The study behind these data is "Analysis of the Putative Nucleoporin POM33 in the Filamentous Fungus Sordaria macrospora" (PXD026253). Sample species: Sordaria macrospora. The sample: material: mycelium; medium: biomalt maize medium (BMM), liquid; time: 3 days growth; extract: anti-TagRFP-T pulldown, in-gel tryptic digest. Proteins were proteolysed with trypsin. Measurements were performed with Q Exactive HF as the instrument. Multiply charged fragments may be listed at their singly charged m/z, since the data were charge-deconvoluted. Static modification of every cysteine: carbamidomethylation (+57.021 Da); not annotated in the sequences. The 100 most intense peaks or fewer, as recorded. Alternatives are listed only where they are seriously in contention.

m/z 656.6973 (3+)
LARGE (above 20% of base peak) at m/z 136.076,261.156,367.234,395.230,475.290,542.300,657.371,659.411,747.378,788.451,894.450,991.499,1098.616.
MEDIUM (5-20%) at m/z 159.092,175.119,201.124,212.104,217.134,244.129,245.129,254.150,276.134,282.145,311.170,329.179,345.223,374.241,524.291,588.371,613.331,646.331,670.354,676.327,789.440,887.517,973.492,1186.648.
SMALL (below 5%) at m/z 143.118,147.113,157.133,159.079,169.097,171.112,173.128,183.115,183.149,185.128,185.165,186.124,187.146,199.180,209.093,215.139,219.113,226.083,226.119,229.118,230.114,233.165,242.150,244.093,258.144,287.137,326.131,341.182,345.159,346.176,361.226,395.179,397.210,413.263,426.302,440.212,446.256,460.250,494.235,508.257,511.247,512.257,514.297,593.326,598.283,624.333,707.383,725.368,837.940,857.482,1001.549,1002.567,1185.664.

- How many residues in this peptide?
  19 amino acid residues.

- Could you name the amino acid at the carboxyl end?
  K, that is, lysine.

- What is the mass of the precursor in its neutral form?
  (m/z − 1.00728) × 3 = 1967.070 Da.

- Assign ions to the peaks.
  147.113 y1
261.156 y2
374.241 y3
475.290 y4
588.371 y5
659.411 y6
788.451 y7
887.517 y8
1001.549 y9
1098.616 y10
1185.664 y11
593.326 y11(2+)
282.145 b3
395.230 b4
542.300 b5
613.331 b6
670.354 b7
244.129 y2-NH3
524.291 b5-H2O
254.150 a3
367.234 a4
242.150 int AGL
258.144 int GLS
276.134 int FAG
311.170 int PNV
329.179 int TIN
440.212 int PNVE
511.247 int PNVEA
624.333 int PNVEAI

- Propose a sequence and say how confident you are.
  (-17.03)-QAVIFAGLSPNVEAITINK
Confidence: almost certain